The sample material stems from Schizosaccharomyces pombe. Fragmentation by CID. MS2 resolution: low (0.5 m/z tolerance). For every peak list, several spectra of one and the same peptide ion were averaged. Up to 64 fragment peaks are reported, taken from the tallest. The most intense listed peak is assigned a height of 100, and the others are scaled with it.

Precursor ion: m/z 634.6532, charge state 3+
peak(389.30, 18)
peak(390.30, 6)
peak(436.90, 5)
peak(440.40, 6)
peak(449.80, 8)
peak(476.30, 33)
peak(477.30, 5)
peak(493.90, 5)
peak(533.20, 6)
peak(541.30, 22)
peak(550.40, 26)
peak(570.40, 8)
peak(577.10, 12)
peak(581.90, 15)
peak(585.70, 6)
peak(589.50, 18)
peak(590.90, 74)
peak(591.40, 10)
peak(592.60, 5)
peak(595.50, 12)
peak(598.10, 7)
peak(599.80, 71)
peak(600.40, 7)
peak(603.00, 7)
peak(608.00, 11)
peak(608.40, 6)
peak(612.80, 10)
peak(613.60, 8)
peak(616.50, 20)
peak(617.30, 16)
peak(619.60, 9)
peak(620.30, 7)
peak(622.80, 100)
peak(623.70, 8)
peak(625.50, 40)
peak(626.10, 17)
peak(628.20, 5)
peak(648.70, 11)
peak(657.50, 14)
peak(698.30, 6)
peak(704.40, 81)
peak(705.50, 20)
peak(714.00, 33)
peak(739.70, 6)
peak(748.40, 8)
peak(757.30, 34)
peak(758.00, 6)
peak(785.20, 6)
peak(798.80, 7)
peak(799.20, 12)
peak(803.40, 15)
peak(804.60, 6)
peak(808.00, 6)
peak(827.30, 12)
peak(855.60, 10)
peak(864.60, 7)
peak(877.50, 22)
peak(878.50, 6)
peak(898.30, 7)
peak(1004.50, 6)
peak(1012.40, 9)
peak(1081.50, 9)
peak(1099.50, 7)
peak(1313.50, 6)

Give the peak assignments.
389.30 y3; 390.30 y3+i; 436.90 y8-H2O(2+); 449.80 b8(2+); 476.30 y4; 477.30 y4+i; 493.90 y9-H2O(2+); 541.30 b10-H2O(2+); 550.40 b10(2+); 570.40 b5; 589.50 y5; 590.90 b11-H2O(2+); 599.80 b11(2+); 603.00 y11(2+); 657.50 b12(2+); 698.30 b6; 704.40 y6; 705.50 y6+i; 714.00 b13(2+); 748.40 b14-H2O(2+); 757.30 b14(2+); 803.40 y7; 804.60 y7+i; 808.00 b15(2+); 827.30 b7; 855.60 b16-H2O(2+); 864.60 b16(2+); 898.30 b8; 1004.50 y9; 1012.40 b9; 1081.50 b10-H2O; 1099.50 b10; 1313.50 b12

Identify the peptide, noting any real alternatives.
TPEEIQEANSVDISTLR (confidence 0.99)

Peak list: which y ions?
y3, y4, y5, y6, y7, y9 and y11.

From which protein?
Cytochrome b-c1 complex subunit Rieske, mitochondrial (rip1, Q09154), residues 135 to 151.

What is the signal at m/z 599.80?
The peak at m/z 599.80 is b11(2+): the first 11 residues (TPEEIQEANSV), charge 2+.

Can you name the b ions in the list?
b5, b6, b7, b8, b9, b10, b11, b12, b13, b14, b15 and b16.